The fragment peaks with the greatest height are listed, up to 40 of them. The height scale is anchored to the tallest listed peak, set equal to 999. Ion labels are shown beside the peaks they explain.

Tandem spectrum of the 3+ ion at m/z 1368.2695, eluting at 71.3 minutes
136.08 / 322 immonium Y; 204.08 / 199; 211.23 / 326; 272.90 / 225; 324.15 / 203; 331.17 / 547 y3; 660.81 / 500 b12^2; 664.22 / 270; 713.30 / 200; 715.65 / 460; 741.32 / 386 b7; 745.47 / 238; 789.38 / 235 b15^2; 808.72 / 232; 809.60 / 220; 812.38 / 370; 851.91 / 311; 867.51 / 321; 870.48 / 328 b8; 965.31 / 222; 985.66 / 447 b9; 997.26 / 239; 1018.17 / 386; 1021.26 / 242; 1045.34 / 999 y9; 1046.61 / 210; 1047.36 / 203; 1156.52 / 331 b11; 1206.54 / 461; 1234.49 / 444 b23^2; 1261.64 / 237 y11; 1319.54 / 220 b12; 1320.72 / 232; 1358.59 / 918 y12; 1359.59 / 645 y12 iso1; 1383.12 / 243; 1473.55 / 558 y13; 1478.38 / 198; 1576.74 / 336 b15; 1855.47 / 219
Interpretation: RLSEALAEDGNYSAVGFTYGSDYYDPSEPTEEEEPSK (0.90)
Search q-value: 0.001 | Species: Mus musculus | Precursor neutral mass: 4101.787 Da

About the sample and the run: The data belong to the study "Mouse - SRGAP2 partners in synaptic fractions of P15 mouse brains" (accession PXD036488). Sample: Mus musculus. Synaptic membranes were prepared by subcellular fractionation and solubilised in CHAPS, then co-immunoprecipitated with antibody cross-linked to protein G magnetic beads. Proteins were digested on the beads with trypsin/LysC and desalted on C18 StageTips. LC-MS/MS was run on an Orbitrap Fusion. Experimental condition: strain: Swiss; material: brain synaptic membrane fraction; time: postnatal day 15; extract: co-immunoprecipitation, on-bead tryptic digest. Protease: trypsin. Precursors were fragmented using HCD; instrument: Orbitrap Fusion. Fragment m/z values are accurate only to about 0.5.